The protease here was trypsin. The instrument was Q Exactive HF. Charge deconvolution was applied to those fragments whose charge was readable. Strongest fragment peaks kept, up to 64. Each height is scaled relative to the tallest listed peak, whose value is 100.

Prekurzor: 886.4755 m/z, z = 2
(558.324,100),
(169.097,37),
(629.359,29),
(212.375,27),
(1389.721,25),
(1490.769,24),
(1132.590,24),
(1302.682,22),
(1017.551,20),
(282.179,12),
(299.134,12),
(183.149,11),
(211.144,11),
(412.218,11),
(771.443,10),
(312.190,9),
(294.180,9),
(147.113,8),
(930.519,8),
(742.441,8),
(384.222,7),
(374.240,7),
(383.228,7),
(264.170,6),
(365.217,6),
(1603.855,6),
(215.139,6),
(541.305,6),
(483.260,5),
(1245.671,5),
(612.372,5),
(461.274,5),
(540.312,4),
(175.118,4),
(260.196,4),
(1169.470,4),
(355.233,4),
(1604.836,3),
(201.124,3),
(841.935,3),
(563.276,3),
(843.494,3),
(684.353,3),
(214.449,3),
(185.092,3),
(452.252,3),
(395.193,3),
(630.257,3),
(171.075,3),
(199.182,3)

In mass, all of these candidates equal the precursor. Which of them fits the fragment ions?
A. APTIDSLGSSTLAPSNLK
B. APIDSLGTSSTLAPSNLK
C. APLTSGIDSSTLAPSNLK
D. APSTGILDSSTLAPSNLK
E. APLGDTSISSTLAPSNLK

Option C, APLTSGIDSSTLAPSNLK. A count of matched b and y ions gives 14 for A, 14 for B, 19 for C, 14 for D and 14 for E.

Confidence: 0.99
What each peak is: 558.324 y5, 169.097 b2, 629.359 y6, 1389.721 y14, 1490.769 y15, 1132.590 y11, 1302.682 y13, 1017.551 y10, 282.179 b3, 299.134 internal PSN, 183.149 internal PL-CO, 211.144 internal PL, 412.218 internal PSNL, 312.190 internal PLT, 294.180 internal PLT-H2O, 147.113 y1, 930.519 y9, 742.441 y7, 374.240 y3, 383.228 b4, 264.170 b3-H2O, 365.217 b4-H2O, 1603.855 y16, 215.139 internal LT, 541.305 y5-NH3, 1245.671 y12, 461.274 y4, 540.312 y5-H2O, 260.196 y2, 355.233 a4, 843.494 y8, 185.092 internal PS, 452.252 b5-H2O